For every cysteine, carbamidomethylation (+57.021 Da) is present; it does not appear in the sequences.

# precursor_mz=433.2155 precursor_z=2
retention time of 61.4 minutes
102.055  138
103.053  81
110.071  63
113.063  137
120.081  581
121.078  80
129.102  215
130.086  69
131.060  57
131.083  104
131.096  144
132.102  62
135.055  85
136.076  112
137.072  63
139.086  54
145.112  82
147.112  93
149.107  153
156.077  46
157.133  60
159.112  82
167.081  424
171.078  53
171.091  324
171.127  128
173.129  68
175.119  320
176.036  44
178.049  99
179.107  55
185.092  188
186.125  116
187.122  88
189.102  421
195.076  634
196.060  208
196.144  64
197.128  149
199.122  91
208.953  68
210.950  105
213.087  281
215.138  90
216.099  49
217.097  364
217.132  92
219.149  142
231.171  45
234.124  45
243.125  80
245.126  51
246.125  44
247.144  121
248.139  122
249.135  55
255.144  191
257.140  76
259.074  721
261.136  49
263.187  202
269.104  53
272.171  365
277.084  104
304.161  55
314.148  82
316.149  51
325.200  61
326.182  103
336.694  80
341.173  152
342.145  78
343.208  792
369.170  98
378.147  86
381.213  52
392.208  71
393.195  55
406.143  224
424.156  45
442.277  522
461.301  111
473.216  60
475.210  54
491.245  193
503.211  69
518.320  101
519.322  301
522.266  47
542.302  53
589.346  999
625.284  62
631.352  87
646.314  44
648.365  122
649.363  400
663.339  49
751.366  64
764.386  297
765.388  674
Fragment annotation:
ion	m/z
a1	102.06
immonium F	120.08
y1	175.12
b2-CH4SO	213.09
y2-NH3	255.14
b2-H2O	259.07
y2	272.17
b2	277.08
y3-H2O	325.20
y3-NH3	326.18
y3	343.21
b3-H2O	406.14
b3	424.16
y4	442.28
y5	589.35
Interpretation: EM[+15.9949]FVAPR
Assignment confidence: very strong
Chemical formula: C38H60N10O11S; Monoisotopic mass: 864.4164 Da; Precursor mass error: +0.1 ppm; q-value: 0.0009; Protein match: glutathione transferase (GSTF3, A9RSP0); Protein positions: 120-126; Organism: Physcomitrium patens

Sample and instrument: Taxon: Physcomitrium patens. Sample details: material: protonema; treatment: high light; time: 1 h; mixed genotypes: wild type background (plastid roGFP2 sensor line) and gr1 knockout. Cleaved with trypsin. Precursors were fragmented using HCD; instrument: Q Exactive.